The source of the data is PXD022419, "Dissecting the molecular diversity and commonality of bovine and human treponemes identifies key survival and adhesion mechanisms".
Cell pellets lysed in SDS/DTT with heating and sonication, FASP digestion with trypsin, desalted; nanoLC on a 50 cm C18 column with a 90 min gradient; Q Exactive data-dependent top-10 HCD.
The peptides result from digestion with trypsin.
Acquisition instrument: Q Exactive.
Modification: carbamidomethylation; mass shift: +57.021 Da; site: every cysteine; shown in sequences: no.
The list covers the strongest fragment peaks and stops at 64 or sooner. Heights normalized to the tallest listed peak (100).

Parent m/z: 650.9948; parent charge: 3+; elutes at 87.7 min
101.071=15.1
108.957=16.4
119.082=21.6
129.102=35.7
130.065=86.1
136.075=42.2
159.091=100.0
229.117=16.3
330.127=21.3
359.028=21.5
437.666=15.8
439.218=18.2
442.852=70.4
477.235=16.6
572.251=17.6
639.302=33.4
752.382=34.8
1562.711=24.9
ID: VDDLEVWTQLLAEYEK [0.90]
Precursor mass error: +0.2 ppm; Matched intensity: 58%; Cleavages seen: 5 of 15; From protein: Probable sugar-binding periplasmic protein (HMPREF9195_01802, A0AA87TFX1)
Matched peaks: 101.071 [immonium Q], 129.102 [y1-H2O], 136.075 [immonium Y], 159.091 [immonium W], 229.117 [internal DL], 330.127 [b3], 439.218 [y3], 477.235 [internal LAEY], 572.251 [b5], 639.302 [y5], 752.382 [y6]